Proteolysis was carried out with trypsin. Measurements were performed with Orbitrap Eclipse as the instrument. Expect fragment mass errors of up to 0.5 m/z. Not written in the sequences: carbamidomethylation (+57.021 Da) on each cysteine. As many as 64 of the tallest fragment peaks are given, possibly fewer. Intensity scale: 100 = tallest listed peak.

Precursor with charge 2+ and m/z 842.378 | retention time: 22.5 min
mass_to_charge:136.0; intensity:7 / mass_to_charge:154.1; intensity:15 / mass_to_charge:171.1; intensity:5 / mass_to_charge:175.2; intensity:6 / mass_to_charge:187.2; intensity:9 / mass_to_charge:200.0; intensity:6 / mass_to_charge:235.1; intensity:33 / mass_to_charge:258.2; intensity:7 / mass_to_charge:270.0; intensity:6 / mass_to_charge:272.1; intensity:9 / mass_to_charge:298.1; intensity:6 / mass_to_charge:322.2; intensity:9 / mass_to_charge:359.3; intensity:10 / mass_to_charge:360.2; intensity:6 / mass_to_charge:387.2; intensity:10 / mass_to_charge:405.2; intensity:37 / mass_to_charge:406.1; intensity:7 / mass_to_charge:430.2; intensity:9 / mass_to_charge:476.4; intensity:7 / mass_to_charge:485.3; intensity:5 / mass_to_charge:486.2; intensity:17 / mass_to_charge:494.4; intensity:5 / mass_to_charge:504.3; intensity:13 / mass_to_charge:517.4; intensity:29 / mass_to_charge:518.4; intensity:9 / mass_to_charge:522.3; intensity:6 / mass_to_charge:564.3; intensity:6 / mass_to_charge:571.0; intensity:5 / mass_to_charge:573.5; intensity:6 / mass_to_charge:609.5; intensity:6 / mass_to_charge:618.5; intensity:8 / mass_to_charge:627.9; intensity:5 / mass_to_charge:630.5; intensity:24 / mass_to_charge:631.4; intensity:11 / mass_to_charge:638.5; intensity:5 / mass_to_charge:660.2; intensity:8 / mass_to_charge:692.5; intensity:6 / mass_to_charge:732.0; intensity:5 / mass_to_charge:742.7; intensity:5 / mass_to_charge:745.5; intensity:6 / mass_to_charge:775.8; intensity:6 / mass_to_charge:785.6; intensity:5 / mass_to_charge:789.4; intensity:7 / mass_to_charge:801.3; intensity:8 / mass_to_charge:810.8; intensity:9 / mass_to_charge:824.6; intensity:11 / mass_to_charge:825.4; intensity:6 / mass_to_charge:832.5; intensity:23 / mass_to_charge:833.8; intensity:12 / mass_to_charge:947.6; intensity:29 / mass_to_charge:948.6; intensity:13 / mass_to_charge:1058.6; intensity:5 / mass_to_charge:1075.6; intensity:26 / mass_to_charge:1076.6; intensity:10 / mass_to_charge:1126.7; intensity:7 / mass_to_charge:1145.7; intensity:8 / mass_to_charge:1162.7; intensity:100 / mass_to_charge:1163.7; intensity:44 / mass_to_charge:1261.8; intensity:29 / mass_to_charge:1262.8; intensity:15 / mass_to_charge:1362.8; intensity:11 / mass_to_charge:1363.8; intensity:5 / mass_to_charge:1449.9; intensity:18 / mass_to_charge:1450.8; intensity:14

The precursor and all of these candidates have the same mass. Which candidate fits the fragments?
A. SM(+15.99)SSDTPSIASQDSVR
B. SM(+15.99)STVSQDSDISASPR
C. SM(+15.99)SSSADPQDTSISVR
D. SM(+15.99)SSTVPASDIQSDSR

(B)
Matched fragment ions of the b and y series: 7 for A, 18 for B, 6 for C and 8 for D.

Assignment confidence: 99%
What each peak is: {"y1": 175.2, "b2": 235.1, "y2": 272.1, "b3": 322.2, "y3": 359.3, "b4-H2O": 405.2, "b4-H2O+i": 406.1, "y4": 430.2, "a5": 494.4, "b5-H2O": 504.3, "y5": 517.4, "y5+i": 518.4, "b5": 522.3, "b6": 609.5, "y6": 630.5, "y7": 745.5, "y8": 832.5, "parent-H2O^2": 833.8, "y9": 947.6, "y9+i": 948.6, "y10-NH3": 1058.6, "y10": 1075.6, "y10+i": 1076.6, "y11-NH3": 1145.7, "y11": 1162.7, "y11+i": 1163.7, "y12": 1261.8, "y12+i": 1262.8, "y13": 1362.8, "y13+i": 1363.8, "y14": 1449.9, "y14+i": 1450.8}